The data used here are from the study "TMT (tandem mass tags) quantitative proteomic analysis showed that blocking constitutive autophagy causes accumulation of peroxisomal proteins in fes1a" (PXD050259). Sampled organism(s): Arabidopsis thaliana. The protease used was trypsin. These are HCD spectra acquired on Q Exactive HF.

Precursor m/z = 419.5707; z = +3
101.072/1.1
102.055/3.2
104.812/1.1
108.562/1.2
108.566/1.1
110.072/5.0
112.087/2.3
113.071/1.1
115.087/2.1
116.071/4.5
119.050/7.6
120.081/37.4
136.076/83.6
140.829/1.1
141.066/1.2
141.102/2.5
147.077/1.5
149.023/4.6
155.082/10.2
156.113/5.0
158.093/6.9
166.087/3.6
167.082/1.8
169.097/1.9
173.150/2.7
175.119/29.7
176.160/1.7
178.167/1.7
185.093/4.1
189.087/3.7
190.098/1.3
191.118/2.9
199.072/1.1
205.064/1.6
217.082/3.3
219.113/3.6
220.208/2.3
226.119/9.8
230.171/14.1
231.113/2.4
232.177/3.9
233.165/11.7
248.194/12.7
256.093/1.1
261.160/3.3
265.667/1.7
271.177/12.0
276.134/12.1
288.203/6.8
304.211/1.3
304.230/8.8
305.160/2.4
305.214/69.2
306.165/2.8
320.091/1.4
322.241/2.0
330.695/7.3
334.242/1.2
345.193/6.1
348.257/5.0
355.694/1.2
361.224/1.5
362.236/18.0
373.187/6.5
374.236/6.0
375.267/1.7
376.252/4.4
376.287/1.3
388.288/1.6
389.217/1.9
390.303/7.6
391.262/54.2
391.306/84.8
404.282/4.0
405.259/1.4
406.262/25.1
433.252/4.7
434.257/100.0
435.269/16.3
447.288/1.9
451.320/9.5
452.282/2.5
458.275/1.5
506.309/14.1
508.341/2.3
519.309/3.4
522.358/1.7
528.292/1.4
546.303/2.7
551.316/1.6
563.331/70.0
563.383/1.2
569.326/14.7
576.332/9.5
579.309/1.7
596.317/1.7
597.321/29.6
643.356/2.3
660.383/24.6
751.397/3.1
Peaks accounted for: [(175.119, "y1 +R"), (288.203, "y2 +I"), (435.269, "y3 +F"), (506.309, "y4 +A"), (563.331, "y5 +G"), (660.383, "y6 +P"), (330.695, "y6^2"), (434.257, "b1 +(tmtpro)-E"), (597.321, "b2 +Y"), (751.397, "b4 +PG"), (158.093, "y1-17"), (271.177, "y2-17"), (546.303, "y5-17"), (643.356, "y6-17"), (579.309, "b2-18"), (406.262, "a1"), (569.326, "a2"), (155.082, "internal PG"), (191.118, "internal AF-28"), (219.113, "internal AF"), (226.119, "internal PGA"), (233.165, "internal FI-28"), (261.160, "internal FI"), (276.134, "internal GAF"), (373.187, "internal PGAF"), (389.217, "internal GAFI"), (102.055, "imm(E)"), (112.087, "imm(R-17)"), (120.081, "imm(F)"), (136.076, "imm(Y)"), (305.214, "intact tag")]
Candidates:
1. (tmtpro)-EYPGAFIR, almost certain, 99%
Modifications: a TMTpro tag on the N-terminus
Backbone bonds with an ion: 7 of 7
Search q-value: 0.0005
Neutral mass: 1255.690 Da